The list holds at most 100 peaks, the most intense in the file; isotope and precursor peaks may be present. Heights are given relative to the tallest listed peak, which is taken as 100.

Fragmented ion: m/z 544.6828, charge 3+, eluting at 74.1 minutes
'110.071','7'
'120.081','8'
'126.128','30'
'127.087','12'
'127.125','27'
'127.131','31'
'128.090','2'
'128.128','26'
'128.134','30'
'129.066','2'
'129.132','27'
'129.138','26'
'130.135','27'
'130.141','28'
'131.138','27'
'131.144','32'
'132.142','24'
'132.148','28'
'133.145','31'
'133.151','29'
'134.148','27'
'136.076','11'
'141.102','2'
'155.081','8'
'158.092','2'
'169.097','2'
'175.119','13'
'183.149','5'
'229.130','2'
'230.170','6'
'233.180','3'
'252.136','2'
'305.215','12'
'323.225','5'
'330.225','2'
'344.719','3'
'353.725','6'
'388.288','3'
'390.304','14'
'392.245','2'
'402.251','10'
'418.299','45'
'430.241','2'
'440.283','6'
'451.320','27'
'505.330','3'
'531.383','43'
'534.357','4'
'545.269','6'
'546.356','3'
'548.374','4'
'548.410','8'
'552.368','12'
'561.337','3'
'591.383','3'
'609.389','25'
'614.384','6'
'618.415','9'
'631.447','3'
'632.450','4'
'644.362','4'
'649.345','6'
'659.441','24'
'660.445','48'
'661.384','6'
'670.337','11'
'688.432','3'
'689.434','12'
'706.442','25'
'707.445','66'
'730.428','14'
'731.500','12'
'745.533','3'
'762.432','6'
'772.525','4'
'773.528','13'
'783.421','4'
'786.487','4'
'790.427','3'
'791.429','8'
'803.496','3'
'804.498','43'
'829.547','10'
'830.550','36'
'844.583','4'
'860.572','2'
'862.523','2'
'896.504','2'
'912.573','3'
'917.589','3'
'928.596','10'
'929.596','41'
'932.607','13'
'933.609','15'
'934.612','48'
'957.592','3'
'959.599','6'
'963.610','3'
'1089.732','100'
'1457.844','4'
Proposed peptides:
- [+304.2071]-ILQLGPPGTK[+304.2071] (very high, 99%)
Mods: a TMTpro tag on the N-terminus and a TMTpro tag on K10
Calculated mass: 1631.0267 Da
Share of listed intensity explained: 50%
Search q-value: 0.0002
Order not fixed by the main ion series: none
Peaks accounted for: 418.299: b1; 531.383: b2; 131.144: tag reporter; 127.131: tag reporter; 133.145: tag reporter; 126.128: tag reporter; 128.134: tag reporter; 133.151: tag reporter; 132.148: tag reporter; 130.141: tag reporter; 134.148: tag reporter; 131.138: tag reporter; 129.132: tag reporter; 127.125: tag reporter; 451.320: y1; 130.135: tag reporter; 129.138: tag reporter; 128.128: tag reporter; 609.389: y3; 706.442: y4; 659.441: b3; 132.142: tag reporter; 390.304: a1; 305.215: intact tag; 552.368: y2; 402.251: y5 2+; 829.547: b5; 353.725: y4 2+; 534.357: y2-H2O; 772.525: b4; 344.719: y4-H2O 2+; 803.496: y5; 688.432: y4-H2O; 631.447: a3; 591.383: y3-H2O; 252.136: int. GPP

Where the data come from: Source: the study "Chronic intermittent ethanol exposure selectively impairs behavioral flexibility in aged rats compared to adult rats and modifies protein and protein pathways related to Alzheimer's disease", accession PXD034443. Source species: Rattus norvegicus. Conditions of this sample: material: hippocampus; time: young adult (8 weeks old at start); tmt mix: ethanol gavage and water gavage rats; fraction: 22. Enzymatic digestion was performed using trypsin. The peptides were measured on Q Exactive HF.